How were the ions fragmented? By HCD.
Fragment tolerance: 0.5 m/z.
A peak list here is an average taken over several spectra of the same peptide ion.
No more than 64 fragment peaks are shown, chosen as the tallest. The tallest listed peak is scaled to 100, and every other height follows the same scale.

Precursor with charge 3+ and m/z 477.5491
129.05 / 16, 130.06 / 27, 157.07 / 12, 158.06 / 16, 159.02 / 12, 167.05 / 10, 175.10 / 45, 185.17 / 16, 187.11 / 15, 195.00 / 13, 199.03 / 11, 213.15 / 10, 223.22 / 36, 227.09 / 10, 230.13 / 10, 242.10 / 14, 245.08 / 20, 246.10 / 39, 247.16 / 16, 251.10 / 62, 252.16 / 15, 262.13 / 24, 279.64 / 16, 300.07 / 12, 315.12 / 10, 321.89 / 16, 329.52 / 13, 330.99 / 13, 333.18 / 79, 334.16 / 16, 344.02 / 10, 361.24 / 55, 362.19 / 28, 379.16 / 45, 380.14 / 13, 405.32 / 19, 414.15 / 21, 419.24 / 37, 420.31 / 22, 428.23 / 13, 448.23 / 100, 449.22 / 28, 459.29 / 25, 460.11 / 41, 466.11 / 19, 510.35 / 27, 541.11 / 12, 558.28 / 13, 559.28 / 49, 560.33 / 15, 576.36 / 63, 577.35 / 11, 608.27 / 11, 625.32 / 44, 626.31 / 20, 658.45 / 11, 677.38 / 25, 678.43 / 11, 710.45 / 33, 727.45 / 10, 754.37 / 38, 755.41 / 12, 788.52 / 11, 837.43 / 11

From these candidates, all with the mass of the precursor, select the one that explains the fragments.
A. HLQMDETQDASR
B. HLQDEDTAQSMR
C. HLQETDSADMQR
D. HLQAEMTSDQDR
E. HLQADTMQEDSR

Candidate A.

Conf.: 99%
Interpreted peaks: 175.10 = y1 | 262.13 = y2 | 333.18 = y3 | 448.23 = y4 | 576.36 = y5 | 677.38 = y6 | 251.10 = b2 | 379.16 = b3 | 510.35 = b4 | 625.32 = b5 | 754.37 = b6 | 428.23 = b7(2+) | 158.06 = y1-17 | 558.28 = y5-18 | 559.28 = y5-17 | 361.24 = b3-18 | 608.27 = b5-17 | 419.24 = b7-18(2+) | 223.22 = a2 | 380.14 = b3 iso1 | 449.22 = y4 iso1 | 560.33 = y5-17 iso1 | 577.35 = y5 iso1 | 626.31 = b5 iso1 | 678.43 = y6 iso1 | 755.41 = b6 iso1